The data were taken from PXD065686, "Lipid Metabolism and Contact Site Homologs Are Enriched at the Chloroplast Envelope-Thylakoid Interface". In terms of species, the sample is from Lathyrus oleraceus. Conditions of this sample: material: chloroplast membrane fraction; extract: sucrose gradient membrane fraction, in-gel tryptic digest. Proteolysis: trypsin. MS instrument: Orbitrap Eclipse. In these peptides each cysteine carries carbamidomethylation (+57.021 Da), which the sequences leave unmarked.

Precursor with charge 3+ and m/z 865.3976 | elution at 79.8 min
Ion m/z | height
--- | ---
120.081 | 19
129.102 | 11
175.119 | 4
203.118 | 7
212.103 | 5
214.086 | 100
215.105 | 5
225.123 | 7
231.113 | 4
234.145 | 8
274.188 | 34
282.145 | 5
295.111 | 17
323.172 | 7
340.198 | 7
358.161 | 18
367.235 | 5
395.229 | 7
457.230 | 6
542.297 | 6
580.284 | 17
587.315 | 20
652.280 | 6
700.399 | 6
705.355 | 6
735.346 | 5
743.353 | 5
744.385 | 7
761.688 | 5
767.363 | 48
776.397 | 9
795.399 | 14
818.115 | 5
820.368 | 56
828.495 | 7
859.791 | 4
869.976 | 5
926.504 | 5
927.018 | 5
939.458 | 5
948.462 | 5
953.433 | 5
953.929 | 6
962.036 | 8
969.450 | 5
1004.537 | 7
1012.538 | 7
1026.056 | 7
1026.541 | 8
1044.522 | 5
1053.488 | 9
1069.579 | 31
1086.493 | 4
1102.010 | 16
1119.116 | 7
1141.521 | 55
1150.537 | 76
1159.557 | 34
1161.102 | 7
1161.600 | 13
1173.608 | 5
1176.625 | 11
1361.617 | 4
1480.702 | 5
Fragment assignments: y2 at 234.145; y6 at 652.280; y8 at 820.368; y9 at 948.462; y11 at 1159.557; y11^2+ at 580.284; y13 at 1361.617; y17^2+ at 953.433; y19^2+ at 1053.488; y20^2+ at 1102.010; y21^2+ at 1150.537; y21^3+ at 767.363; b2 at 295.111; y1-H2O at 129.102; b2-CH4SO at 231.113; internal-PPS at 282.145; internal-PNK at 340.198; internal-PPSI at 395.229; internal-PPSIF at 542.297; internal-PPSIFY at 705.355; imm F at 120.081; y17^2+ 13C at 953.929
Putative peptide: FM[Oxidation]PPSIFYAYSDPNKPASSDESK (probable)
Modified residues: oxidation on M2; Chemical formula: C117H168N26O39S; Calculated mass: 2593.1683 Da; Explained intensity: 43%; Cleavages seen: 10 of 22; Species: Pisum sativum; Measured neutral mass: 2593.171 Da